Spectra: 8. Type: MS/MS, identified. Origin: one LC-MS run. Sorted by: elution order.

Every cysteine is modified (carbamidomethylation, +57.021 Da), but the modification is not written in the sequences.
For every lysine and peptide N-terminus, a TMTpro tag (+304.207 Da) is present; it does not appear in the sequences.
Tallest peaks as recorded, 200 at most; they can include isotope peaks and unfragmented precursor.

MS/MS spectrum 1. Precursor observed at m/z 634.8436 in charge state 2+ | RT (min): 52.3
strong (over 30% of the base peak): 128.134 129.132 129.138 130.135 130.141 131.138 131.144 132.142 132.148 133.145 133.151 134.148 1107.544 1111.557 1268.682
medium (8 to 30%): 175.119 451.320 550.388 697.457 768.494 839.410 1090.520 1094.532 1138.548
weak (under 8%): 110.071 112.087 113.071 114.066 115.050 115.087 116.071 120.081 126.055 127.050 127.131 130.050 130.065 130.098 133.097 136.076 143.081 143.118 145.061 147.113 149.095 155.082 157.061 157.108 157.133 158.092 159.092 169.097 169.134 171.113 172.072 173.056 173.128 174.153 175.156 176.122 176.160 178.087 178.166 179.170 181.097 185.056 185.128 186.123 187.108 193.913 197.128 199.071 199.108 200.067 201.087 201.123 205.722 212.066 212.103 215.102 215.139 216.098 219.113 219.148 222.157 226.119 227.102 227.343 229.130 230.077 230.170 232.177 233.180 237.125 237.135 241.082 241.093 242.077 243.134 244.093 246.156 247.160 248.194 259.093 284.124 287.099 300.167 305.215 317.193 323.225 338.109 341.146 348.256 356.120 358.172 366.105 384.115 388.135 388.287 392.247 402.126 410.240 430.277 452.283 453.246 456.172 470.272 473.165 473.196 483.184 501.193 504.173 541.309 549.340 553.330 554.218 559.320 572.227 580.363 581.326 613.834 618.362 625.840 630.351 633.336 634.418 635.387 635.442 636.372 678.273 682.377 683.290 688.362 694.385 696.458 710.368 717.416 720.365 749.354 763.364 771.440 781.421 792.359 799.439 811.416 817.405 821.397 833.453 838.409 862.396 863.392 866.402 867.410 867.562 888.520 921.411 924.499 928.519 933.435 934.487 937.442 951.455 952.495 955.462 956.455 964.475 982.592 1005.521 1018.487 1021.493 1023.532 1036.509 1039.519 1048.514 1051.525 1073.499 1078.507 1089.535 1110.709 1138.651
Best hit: FEEELAAR 0.99
What each peak is:
112.087: imm. R-NH3
120.081: imm. F
127.131: reporter ion
128.134: reporter ion
129.132: reporter ion
129.138: reporter ion
130.135: reporter ion
130.141: reporter ion
131.138: reporter ion
131.144: reporter ion
132.142: reporter ion
132.148: reporter ion
133.145: reporter ion
133.151: reporter ion
134.148: reporter ion
157.108: y1-H2O
158.092: y1-NH3
175.119: y1
176.122: y1 M+1
229.130: y2-NH3
246.156: y2
247.160: y2 M+1
300.167: y3-NH3
305.215: intact tag
317.193: y3
430.277: y4
452.283: b1
541.309: y5-H2O
553.330: a2
559.320: y5
581.326: b2
625.840: p-H2O++
682.377: a3
688.362: y6
710.368: b3
811.416: a4
817.405: y7
821.397: b4-H2O
839.410: b4
924.499: a5
934.487: b5-H2O
952.495: b5
1005.521: b6-H2O
1023.532: b6
1268.682: p

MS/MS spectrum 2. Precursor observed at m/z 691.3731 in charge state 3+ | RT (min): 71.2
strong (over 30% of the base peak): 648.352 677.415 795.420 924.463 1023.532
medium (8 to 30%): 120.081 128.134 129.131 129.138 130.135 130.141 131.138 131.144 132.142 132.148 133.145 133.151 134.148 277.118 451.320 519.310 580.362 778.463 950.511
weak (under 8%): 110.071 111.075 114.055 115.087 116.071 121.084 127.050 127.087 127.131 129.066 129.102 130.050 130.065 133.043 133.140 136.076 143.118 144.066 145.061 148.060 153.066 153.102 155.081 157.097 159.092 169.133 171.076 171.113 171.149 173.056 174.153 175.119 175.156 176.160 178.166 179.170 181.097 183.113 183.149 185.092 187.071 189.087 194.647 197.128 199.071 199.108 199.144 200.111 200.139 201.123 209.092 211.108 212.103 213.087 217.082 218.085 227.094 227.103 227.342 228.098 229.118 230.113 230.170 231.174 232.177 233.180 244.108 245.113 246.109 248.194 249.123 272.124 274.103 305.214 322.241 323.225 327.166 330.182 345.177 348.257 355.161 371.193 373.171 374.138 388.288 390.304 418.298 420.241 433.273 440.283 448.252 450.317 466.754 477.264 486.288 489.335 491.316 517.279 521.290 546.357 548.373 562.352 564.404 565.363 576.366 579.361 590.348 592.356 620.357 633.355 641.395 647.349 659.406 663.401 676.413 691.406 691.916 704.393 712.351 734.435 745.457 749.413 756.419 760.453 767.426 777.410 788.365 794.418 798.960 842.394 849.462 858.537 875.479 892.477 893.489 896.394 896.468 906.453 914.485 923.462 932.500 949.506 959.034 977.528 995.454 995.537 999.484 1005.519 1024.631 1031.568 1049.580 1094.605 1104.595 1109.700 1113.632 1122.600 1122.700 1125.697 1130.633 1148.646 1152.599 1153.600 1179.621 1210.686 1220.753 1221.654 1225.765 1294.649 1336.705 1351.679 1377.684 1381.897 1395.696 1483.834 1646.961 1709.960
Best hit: DVEFEVVGDTPEK 0.99
What each peak is:
120.081: imm. F
121.084: imm. F M+1
127.131: reporter ion
128.134: reporter ion
129.102: int(VG-CO)
129.131: reporter ion
129.138: reporter ion
130.135: reporter ion
130.141: reporter ion
131.138: reporter ion
131.144: reporter ion
132.142: reporter ion
132.148: reporter ion
133.140: reporter ion
133.145: reporter ion
133.151: reporter ion
134.148: reporter ion
145.061: int(GD-CO)
157.097: int(VG)
171.113: int(TP-CO)
171.149: int(VV-CO)
173.056: int(GD)
181.097: int(TP-H2O)
189.087: int(DT-CO)
199.071: int(DT-H2O)
199.108: int(TP)
199.144: int(VV)
200.111: int(TP) M+1
201.123: int(VE-CO)
209.092: int(PE-H2O)
211.108: int(VE-H2O)
217.082: int(DT)
218.085: int(DT) M+1
227.103: int(PE)
229.118: int(VE)
249.123: int(EF-CO)
272.124: int(VGD)
274.103: int(GDT)
277.118: int(EF)
305.214: intact tag
371.193: int(VVGD)
373.171: int(VGDT)
420.241: b1
451.320: y1
466.754: y6-H2O++
491.316: a2
519.310: b2
562.352: y2-H2O
580.362: y2
620.357: a3
648.352: b3
659.406: y3-H2O
677.415: y3
760.453: y4-H2O
767.426: a4
777.410: y11++
778.463: y4
795.420: b4
875.479: y5-H2O
893.489: y5
896.468: a5
906.453: b5-H2O
924.463: b5
932.500: y6-H2O
950.511: y6
995.537: a6
1005.519: b6-H2O
1023.532: b6
1031.568: y7-H2O
1049.580: y7
1094.605: a7
1104.595: b7-H2O
1122.600: b7
1130.633: y8-H2O
1148.646: y8
1179.621: b8
1294.649: b9
1377.684: b10-H2O
1395.696: b10

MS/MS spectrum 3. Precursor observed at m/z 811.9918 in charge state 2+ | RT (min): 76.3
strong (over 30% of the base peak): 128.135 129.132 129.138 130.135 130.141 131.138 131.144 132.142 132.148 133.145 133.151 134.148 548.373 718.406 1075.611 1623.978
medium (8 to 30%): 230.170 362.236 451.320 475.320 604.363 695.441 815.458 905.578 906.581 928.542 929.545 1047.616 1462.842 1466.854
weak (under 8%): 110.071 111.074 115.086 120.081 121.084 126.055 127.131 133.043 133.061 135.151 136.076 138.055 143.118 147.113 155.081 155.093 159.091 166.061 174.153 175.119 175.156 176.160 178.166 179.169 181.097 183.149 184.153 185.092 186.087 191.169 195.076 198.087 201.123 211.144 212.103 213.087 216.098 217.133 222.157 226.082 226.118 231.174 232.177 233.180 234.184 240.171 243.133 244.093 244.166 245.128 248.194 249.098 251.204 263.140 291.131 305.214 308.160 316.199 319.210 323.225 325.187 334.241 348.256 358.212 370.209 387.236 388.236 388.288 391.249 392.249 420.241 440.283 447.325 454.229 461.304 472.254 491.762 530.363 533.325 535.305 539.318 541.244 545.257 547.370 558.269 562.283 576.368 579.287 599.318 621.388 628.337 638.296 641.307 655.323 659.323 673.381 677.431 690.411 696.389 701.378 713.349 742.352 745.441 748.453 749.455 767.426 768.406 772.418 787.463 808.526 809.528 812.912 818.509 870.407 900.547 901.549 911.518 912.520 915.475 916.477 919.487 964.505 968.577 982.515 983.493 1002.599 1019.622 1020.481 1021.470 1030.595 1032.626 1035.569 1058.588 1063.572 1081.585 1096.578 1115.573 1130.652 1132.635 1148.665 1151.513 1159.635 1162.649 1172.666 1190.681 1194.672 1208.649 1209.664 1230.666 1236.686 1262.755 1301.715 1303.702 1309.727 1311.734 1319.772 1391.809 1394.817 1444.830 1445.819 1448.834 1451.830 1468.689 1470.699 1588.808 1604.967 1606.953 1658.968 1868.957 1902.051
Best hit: GLENPLFPK 0.99
What each peak is:
120.081: imm. F
121.084: imm. F M+1
127.131: reporter ion
128.135: reporter ion
129.132: reporter ion
129.138: reporter ion
130.135: reporter ion
130.141: reporter ion
131.138: reporter ion
131.144: reporter ion
132.142: reporter ion
132.148: reporter ion
133.145: reporter ion
133.151: reporter ion
134.148: reporter ion
135.151: reporter ion
183.149: int(PL-CO)
184.153: int(PL-CO) M+1
211.144: int(PL)
212.103: int(NP)
216.098: int(EN-CO)
217.133: int(FP-CO)
226.082: int(EN-H2O)
243.133: int(LE)
244.093: int(EN)
245.128: int(FP)
305.214: intact tag
325.187: int(NPL)
334.241: a1
358.212: int(PLF)
362.236: b1
447.325: a2
451.320: y1
454.229: int(LENP)
472.254: int(NPLF)
475.320: b2
530.363: y2-H2O
548.373: y2
576.368: a3
604.363: b3
677.431: y3-H2O
690.411: a4
695.441: y3
701.378: b4-NH3
718.406: b4
787.463: a5
808.526: y4
815.458: b5
900.547: a6
901.549: a6 M+1
905.578: y5
911.518: b6-NH3
912.520: b6-NH3 M+1
928.542: b6
1002.599: y6-NH3
1019.622: y6
1047.616: a7
1058.588: b7-NH3
1075.611: b7
1130.652: y7-H2O
1148.665: y7
1172.666: b8

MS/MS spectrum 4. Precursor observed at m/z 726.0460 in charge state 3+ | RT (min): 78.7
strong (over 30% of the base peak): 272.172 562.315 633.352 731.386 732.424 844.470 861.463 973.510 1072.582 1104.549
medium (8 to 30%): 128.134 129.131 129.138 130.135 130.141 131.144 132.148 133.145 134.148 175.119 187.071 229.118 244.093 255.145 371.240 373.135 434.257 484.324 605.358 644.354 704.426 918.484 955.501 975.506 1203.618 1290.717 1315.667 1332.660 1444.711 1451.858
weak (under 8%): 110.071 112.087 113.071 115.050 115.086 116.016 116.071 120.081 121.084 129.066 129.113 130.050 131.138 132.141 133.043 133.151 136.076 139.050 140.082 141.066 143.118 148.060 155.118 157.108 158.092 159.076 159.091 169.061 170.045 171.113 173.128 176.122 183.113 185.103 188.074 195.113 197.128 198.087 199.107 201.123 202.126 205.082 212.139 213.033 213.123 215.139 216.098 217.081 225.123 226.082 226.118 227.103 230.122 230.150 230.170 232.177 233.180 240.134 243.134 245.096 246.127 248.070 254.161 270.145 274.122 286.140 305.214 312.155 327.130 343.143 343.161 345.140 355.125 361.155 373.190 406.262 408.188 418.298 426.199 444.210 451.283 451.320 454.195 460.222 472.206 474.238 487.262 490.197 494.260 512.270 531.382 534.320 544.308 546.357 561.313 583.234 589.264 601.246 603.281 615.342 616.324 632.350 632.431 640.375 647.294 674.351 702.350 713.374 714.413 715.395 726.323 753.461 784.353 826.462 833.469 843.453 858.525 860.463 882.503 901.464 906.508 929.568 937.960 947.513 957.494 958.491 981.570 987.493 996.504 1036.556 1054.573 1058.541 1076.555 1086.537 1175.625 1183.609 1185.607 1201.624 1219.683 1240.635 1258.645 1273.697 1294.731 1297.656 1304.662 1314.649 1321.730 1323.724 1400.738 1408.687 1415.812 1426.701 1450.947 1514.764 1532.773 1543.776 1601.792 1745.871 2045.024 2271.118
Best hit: EQAVEGGEVELSCLVPR 0.99
What each peak is:
112.087: imm. R-NH3
115.050: int(GG)
128.134: reporter ion
129.113: imm. R
129.131: reporter ion
129.138: reporter ion
130.135: reporter ion
130.141: reporter ion
131.138: reporter ion
131.144: reporter ion
132.141: reporter ion
132.148: reporter ion
133.043: imm. C(cam)
133.145: reporter ion
133.151: reporter ion
134.148: reporter ion
143.118: int(AV-CO)
157.108: y1-H2O
158.092: y1-NH3
159.076: int(EG-CO)
169.061: int(EG-H2O)
171.113: int(AV)
173.128: int(LS-CO)
175.119: y1
176.122: y1 M+1
183.113: int(LS-H2O)
187.071: int(EG)
188.074: int(EG) M+1
197.128: int(VP)
201.123: int(LS)
202.126: int(LS) M+1
215.139: int(EL-CO)
225.123: int(EL-H2O)
226.082: int(EGG-H2O)
229.118: int(VE)
230.122: int(VE) M+1
243.134: int(EL)
244.093: int(EGG)
245.096: int(EGG) M+1
246.127: int(CL-CO)
248.070: int(SC)
254.161: y2-H2O
255.145: y2-NH3
272.172: y2
274.122: int(CL)
286.140: int(VEG)
305.214: intact tag
343.143: int(LSC-H2O)
343.161: int(VEGG)
361.155: int(LSC)
371.240: y3
373.135: int(EGGE)
373.190: int(CLV)
406.262: a1
434.257: b1
460.222: int(SCLV)
474.238: int(LSCL)
484.324: y4
487.262: y8++
490.197: int(ELSC)
534.320: a2
544.308: b2-H2O
562.315: b2
605.358: a3
615.342: b3-H2O
616.324: b3-NH3
633.352: b3
644.354: y5
704.426: a4
713.374: y6-H2O
714.413: b4-H2O
715.395: b4-NH3
731.386: y6
732.424: b4
826.462: y7-H2O
833.469: a5
843.453: b5-H2O
844.470: y7
861.463: b5
901.464: b6-NH3
918.484: b6
947.513: a7
955.501: y8-H2O
957.494: b7-H2O
958.491: b7-H2O M+1
973.510: y8
975.506: b7
1054.573: y9-H2O
1072.582: y9
1076.555: a8
1086.537: b8-H2O
1104.549: b8
1175.625: a9
1183.609: y10-H2O
1185.607: b9-H2O
1201.624: y10
1203.618: b9
1240.635: y11-H2O
1258.645: y11
1297.656: y12-H2O
1304.662: a10
1314.649: b10-H2O
1315.667: y12
1332.660: b10
1426.701: y13-H2O
1444.711: y13
1514.764: b12-H2O
1532.773: b12
1543.776: y14

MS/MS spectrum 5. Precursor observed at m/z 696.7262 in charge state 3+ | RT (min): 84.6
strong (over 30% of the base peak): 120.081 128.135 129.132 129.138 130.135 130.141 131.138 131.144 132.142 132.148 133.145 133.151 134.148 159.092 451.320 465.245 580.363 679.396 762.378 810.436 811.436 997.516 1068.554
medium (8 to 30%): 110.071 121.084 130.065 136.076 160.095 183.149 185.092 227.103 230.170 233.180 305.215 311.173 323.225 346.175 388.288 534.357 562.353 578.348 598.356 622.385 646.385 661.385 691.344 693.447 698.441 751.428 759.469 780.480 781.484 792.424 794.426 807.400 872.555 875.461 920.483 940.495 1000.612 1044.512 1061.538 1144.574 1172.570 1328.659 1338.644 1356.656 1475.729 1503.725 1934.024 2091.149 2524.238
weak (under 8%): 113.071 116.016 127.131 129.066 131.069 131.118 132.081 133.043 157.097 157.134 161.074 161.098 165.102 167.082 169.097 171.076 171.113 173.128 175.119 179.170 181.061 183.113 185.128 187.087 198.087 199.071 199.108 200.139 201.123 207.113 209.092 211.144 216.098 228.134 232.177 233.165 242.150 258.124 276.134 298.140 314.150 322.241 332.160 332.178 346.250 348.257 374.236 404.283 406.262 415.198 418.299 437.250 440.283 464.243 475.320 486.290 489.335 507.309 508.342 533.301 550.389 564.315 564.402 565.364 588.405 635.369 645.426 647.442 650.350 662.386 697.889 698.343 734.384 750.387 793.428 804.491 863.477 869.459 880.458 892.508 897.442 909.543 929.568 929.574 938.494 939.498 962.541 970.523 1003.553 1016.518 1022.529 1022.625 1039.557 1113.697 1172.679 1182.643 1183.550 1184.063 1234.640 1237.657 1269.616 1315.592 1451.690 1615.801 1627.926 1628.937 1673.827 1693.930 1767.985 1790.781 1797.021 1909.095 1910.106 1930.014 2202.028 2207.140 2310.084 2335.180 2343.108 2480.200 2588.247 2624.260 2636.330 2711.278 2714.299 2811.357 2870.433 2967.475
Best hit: TTATMWALQSIEK 0.99
What each peak is:
127.131: reporter ion
128.135: reporter ion
129.132: reporter ion
129.138: reporter ion
130.135: reporter ion
130.141: reporter ion
131.138: reporter ion
131.144: reporter ion
132.142: reporter ion
132.148: reporter ion
133.145: reporter ion
133.151: reporter ion
134.148: reporter ion
159.092: imm. W
160.095: imm. W M+1
161.098: imm. W M+2
305.215: intact tag
406.262: b1
451.320: y1
507.309: b2
562.353: y2-H2O
578.348: b3
580.363: y2
661.385: b4-H2O
662.386: b4-H2O M+1
679.396: b4
693.447: y3
780.480: y4
792.424: b5-H2O
793.428: b5-H2O M+1
810.436: b5

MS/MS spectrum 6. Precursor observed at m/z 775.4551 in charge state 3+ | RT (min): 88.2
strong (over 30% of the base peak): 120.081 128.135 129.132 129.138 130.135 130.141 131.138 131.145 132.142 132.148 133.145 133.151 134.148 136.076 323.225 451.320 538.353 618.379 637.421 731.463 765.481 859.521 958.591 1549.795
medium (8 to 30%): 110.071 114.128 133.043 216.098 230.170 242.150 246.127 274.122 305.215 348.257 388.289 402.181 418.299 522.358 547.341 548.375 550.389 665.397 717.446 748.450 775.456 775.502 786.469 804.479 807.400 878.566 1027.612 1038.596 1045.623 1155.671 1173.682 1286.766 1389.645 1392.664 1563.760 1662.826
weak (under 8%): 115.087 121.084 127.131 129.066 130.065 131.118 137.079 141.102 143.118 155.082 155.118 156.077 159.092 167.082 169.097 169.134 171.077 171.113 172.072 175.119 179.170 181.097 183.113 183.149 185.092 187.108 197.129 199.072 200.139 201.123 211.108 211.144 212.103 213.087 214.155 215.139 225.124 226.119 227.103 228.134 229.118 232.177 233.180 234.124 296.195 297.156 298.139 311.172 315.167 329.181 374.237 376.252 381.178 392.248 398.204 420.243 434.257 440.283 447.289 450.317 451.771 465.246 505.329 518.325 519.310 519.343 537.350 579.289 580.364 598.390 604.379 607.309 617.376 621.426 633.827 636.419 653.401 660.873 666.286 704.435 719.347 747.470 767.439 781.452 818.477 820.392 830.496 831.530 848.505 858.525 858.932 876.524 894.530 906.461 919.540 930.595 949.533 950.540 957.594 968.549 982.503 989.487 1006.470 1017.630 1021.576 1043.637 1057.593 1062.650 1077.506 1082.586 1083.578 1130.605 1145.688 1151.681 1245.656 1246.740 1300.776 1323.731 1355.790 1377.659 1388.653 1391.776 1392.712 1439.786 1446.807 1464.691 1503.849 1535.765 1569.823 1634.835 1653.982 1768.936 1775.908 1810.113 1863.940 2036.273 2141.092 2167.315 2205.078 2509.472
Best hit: ELALQVSQICIQVSK 0.99
What each peak is:
127.131: reporter ion
128.135: reporter ion
129.132: reporter ion
129.138: reporter ion
130.135: reporter ion
130.141: reporter ion
131.138: reporter ion
131.145: reporter ion
132.142: reporter ion
132.148: reporter ion
133.043: imm. C(cam)
133.145: reporter ion
133.151: reporter ion
134.148: reporter ion
169.097: int(VS-H2O)
187.108: int(VS)
200.139: int(QV-CO)
214.155: int(LQ-CO)
216.098: int(SQ)
228.134: int(QV)
242.150: int(LQ)
246.127: int(IC-CO)
274.122: int(IC)
297.156: int(QVS-H2O)
305.215: intact tag
311.172: int(SQI-H2O)
315.167: int(QVS)
329.181: int(SQI)
374.237: y4-H2O++
402.181: int(QIC)
434.257: b1
451.320: y1
519.343: a2
538.353: y2
547.341: b2
618.379: b3
637.421: y3
731.463: b4
747.470: y4-H2O
748.450: y4-NH3
765.481: y4
775.456: p+++
831.530: a5
859.521: b5
878.566: y5
930.595: a6
958.591: b6
1017.630: a7
1021.576: y6-NH3
1027.612: b7-H2O
1038.596: y6
1045.623: b7
1145.688: a8
1151.681: y7
1155.671: b8-H2O
1173.682: b8
1286.766: b9
1446.807: b10

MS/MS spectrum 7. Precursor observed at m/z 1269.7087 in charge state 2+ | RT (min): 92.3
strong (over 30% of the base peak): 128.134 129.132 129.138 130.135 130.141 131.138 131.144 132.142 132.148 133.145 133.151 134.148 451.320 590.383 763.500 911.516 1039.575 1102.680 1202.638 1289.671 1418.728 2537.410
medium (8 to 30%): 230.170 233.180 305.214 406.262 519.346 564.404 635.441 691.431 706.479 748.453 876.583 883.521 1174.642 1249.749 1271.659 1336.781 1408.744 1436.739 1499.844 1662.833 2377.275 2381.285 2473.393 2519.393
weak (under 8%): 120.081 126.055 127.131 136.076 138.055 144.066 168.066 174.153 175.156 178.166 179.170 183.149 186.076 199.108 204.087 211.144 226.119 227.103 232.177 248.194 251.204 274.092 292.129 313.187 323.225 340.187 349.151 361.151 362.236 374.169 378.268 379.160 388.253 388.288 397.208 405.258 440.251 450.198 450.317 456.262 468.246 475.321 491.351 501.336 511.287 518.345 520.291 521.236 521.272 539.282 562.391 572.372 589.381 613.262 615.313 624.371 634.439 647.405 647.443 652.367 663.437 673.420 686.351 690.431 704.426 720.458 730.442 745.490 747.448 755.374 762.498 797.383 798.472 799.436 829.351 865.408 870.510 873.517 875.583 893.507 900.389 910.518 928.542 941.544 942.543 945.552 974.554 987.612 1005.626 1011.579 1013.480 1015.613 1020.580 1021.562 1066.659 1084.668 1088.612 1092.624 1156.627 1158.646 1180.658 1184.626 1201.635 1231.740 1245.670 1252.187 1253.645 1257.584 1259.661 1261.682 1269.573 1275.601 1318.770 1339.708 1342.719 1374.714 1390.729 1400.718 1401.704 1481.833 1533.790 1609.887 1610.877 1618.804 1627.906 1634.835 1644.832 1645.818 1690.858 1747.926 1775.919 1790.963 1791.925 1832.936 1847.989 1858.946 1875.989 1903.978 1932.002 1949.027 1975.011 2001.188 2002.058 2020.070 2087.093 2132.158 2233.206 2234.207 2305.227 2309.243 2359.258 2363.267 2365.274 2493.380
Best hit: TLATGYQYSFPELGAALK 0.99
What each peak is:
120.081: imm. F
127.131: reporter ion
128.134: reporter ion
129.132: reporter ion
129.138: reporter ion
130.135: reporter ion
130.141: reporter ion
131.138: reporter ion
131.144: reporter ion
132.142: reporter ion
132.148: reporter ion
133.145: reporter ion
133.151: reporter ion
134.148: reporter ion
136.076: imm. Y
199.108: int(PE-CO)
227.103: int(PE)
292.129: int(YQ)
305.214: intact tag
313.187: int(LGAA)
340.187: int(PEL)
349.151: int(GYQ)
361.151: int(QYS-H2O)
374.169: int(FPE)
378.268: a1
379.160: int(QYS)
397.208: int(PELG)
406.262: b1
450.198: int(TGYQ)
451.320: y1
468.246: int(PELGA)
491.351: a2
501.336: b2-H2O
519.346: b2
539.282: int(PELGAA)
562.391: a3
564.404: y2
572.372: b3-H2O
590.383: b3
635.441: y3
663.437: a4
673.420: b4-H2O
691.431: b4
706.479: y4
720.458: a5
730.442: b5-H2O
748.453: b5
763.500: y5
876.583: y6
883.521: a6
893.507: b6-H2O
911.516: b6
987.612: y7-H2O
1005.626: y7
1011.579: a7
1021.562: b7-H2O
1039.575: b7
1084.668: y8-H2O
1102.680: y8
1174.642: a8
1184.626: b8-H2O
1202.638: b8
1231.740: y9-H2O
1249.749: y9
1261.682: a9
1271.659: b9-H2O
1289.671: b9
1318.770: y10-H2O
1336.781: y10
1408.744: a10
1418.728: b10-H2O
1436.739: b10
1481.833: y11-H2O
1499.844: y11
1533.790: b11
1609.887: y12-H2O
1610.877: y12-NH3
1627.906: y12
1634.835: a12
1644.832: b12-H2O
1662.833: b12
1747.926: a13
1775.919: b13
1790.963: y13
1832.936: b14
1847.989: y14
1875.989: a15
1903.978: b15
1932.002: y15-NH3
1949.027: y15
1975.011: b16
2002.058: y16-H2O
2020.070: y16

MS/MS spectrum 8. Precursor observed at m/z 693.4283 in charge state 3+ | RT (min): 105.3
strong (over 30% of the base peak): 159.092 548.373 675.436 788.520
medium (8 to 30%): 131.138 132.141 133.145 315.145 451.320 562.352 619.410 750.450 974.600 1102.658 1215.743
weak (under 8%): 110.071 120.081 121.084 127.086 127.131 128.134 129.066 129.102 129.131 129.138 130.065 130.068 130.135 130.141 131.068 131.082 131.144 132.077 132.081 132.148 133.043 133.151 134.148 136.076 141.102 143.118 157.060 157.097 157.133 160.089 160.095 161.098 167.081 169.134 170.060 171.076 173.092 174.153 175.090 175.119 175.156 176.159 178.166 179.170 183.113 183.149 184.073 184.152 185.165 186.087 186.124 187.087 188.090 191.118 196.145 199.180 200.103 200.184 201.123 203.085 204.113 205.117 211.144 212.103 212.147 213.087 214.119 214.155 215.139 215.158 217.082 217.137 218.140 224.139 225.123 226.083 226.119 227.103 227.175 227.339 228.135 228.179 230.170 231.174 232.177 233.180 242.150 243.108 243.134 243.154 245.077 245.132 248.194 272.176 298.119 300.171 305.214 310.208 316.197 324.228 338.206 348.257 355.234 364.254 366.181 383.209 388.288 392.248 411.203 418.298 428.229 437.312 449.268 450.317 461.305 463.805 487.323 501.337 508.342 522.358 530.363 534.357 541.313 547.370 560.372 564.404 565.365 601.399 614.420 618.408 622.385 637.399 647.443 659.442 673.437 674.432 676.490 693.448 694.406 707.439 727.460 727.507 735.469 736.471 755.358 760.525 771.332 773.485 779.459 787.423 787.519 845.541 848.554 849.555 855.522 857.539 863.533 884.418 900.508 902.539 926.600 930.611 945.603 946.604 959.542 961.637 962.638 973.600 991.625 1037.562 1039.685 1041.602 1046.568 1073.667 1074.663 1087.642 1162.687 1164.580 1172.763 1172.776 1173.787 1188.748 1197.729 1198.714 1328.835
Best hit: SGLLLWQLLMAPK 0.99
What each peak is:
127.131: reporter ion
128.134: reporter ion
129.131: reporter ion
129.138: reporter ion
130.135: reporter ion
130.141: reporter ion
131.138: reporter ion
131.144: reporter ion
132.141: reporter ion
132.148: reporter ion
133.145: reporter ion
133.151: reporter ion
134.148: reporter ion
159.092: imm. W
160.095: imm. W M+1
161.098: imm. W M+2
175.090: int(MA-CO)
199.180: int(LL-CO)
200.184: int(LL-CO) M+1
203.085: int(MA)
214.155: int(QL-CO)
215.158: int(QL-CO) M+1
217.137: int(LM-CO)
218.140: int(LM-CO) M+1
227.175: int(LL)
228.179: int(LL) M+1
242.150: int(QL)
243.154: int(QL) M+1
245.132: int(LM)
272.176: int(LW-CO)
300.171: int(LW)
305.214: intact tag
310.208: y3++
315.145: int(WQ)
355.234: int(QLL)
364.254: a1
392.248: b1
428.229: int(LWQ)
449.268: b2
451.320: y1
530.363: y2-H2O
534.357: a3
541.313: int(LLWQ)
548.373: y2
562.352: b3
601.399: y3-H2O
619.410: y3
647.443: a4
675.436: b4
750.450: y4
760.525: a5
788.520: b5
863.533: y5
946.604: a6
974.600: b6
1074.663: a7
1087.642: y7-NH3
1102.658: b7
1197.729: b8-H2O
1198.714: b8-NH3
1215.743: b8
1328.835: b9

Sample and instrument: Sample species: Rattus norvegicus. The sample: material: hippocampus; time: aged (70 weeks old at start); tmt mix: ethanol gavage and water gavage rats; fraction: 13. Protease: trypsin. MS instrument: Q Exactive HF.